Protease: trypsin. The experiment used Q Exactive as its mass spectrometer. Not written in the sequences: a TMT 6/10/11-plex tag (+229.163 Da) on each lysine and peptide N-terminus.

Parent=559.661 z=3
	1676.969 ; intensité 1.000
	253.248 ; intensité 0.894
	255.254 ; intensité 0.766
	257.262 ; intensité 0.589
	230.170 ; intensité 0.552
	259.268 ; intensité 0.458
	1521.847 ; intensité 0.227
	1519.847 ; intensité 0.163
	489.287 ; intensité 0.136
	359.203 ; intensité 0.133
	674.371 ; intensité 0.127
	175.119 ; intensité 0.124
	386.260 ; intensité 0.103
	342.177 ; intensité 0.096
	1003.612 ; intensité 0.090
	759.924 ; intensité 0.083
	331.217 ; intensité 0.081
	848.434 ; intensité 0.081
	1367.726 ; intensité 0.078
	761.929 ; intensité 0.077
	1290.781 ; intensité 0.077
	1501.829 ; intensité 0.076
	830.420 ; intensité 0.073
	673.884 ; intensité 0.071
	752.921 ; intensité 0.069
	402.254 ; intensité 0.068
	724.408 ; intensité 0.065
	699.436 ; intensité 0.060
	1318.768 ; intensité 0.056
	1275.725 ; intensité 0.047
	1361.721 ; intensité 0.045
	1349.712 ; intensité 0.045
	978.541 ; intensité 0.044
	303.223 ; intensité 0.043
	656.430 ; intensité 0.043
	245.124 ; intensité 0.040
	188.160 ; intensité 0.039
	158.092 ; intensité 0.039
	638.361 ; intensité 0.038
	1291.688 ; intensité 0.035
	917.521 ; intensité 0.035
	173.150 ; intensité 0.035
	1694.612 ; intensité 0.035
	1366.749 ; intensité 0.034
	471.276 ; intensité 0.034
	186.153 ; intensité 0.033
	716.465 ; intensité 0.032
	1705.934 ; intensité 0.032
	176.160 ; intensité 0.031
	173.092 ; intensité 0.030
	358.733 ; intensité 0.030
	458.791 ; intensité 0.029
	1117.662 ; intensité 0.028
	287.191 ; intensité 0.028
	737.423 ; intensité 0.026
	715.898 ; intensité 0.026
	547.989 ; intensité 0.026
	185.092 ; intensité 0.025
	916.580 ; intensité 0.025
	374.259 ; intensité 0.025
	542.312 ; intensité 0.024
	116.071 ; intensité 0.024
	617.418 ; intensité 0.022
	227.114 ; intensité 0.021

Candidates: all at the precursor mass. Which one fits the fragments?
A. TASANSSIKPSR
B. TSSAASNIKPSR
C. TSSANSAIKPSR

A
Number of matched b and y ions: 17 for A, 8 for B and 8 for C.

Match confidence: almost certain
Explained peaks:
y1-NH3: 158.092
y1: 175.119
whole tag: 230.170
y2-NH3: 245.124
a1: 303.223
b1: 331.217
y3-NH3: 342.177
y4^2: 358.733
y3: 359.203
a2: 374.259
b2: 402.254
y6^2: 458.791
b3-H2O: 471.276
b3: 489.287
b4-H2O: 542.312
y10^2: 638.361
y11^2: 673.884
b5: 674.371
y4-NH3: 699.436
y4: 716.465
b7-H2O: 830.420
b7: 848.434
y6: 916.580
y7: 1003.612
y8: 1117.662
y10: 1275.725
a9: 1290.781
b9: 1318.768
p: 1676.969